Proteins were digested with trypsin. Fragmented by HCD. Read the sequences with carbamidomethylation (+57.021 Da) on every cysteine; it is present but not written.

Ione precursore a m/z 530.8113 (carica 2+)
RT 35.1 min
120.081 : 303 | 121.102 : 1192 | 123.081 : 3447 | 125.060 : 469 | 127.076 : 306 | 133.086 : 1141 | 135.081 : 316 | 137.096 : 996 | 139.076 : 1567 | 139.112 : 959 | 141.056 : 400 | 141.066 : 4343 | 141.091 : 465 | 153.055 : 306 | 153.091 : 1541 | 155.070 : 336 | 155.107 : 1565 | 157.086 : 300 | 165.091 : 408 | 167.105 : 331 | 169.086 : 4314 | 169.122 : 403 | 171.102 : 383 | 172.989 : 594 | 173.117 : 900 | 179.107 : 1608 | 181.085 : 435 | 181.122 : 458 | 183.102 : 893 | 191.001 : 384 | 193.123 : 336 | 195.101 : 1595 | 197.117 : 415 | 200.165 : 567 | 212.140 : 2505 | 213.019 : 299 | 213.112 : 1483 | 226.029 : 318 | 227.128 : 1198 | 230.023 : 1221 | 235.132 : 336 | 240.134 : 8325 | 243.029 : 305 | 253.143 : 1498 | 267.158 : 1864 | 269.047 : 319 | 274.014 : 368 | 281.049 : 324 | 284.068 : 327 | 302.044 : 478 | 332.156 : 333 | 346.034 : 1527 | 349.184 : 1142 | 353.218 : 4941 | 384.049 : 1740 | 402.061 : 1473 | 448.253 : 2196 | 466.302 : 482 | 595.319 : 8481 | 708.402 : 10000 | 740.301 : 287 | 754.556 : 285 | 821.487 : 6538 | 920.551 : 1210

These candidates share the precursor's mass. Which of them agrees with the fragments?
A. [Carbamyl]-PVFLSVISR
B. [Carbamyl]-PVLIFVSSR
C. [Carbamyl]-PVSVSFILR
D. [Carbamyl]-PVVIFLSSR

Answer: B
Matched b and y ions stand at 4 for A, 10 for B, 4 for C and 5 for D.

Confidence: very high, 99%
Ions assigned:
349.184  y3
448.253  y4
595.319  y5
708.402  y6
821.487  y7
920.551  y8
141.066  b1
240.134  b2
353.218  b3
466.302  b4
332.156  y3-NH3
212.140  a2
120.081  immonium F